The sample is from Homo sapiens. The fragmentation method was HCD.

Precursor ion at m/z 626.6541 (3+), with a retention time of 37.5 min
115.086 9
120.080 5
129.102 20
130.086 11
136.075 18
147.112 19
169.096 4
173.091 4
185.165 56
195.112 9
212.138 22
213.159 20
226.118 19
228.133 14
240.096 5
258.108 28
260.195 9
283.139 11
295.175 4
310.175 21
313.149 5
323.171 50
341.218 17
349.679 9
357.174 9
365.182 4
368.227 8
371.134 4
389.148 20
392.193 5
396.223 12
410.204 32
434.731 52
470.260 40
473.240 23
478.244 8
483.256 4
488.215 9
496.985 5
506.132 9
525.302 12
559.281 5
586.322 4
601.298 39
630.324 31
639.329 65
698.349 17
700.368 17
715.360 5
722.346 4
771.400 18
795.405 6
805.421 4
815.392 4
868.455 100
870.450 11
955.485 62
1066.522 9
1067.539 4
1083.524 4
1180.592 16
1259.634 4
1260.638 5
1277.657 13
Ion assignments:
* 147.11 = y1 +K
* 310.18 = y2 +Y
* 473.24 = y3 +Y
* 586.32 = y4 +I
* 700.37 = y5 +N
* 771.40 = y6 +A
* 868.46 = y7 +P
* 434.73 = y7^2+
* 955.49 = y8 +S
* 478.24 = y8^2+
* 1180.59 = y10 +PQ
* 1277.66 = y11 +P
* 639.33 = y11^2+
* 213.16 = b2 +IV
* 341.22 = b3 +Q
* 470.26 = b4 +E
* 601.30 = b5 +M
* 698.35 = b6 +P
* 795.41 = b7 +P
* 129.10 = y1-H2O
* 130.09 = y1-NH3
* 1066.52 = y9-NH3
* 1259.63 = y11-H2O
* 630.32 = y11-H2O^2+
* 185.17 = a2
* 169.10 = PA internal
* 195.11 = PP internal
* 226.12 = PQ internal
* 228.13 = VQ internal
* 240.10 = QE-H2O internal
* 258.11 = QE internal
* 283.14 = PAN internal
* 313.15 = PQS internal
* 323.17 = PPQ internal
* 357.17 = VQE internal
* 389.15 = QEM internal
* 396.22 = PANI internal
* 410.20 = PPQS internal
* 488.22 = VQEM internal
* 722.35 = PANIYY internal
* 136.08 = imm Y
* 1260.64 = y11-H2O 13C
Best hit: IVQEMPPQSPANIYYK
Assignment confidence: 0.99
Alternative assignments: none
Modified residues: none
Elemental formula: C86H132N20O25S
Calculated mass: 1876.9393 Da
Explained intensity: 86%
Bond coverage: 14 of 15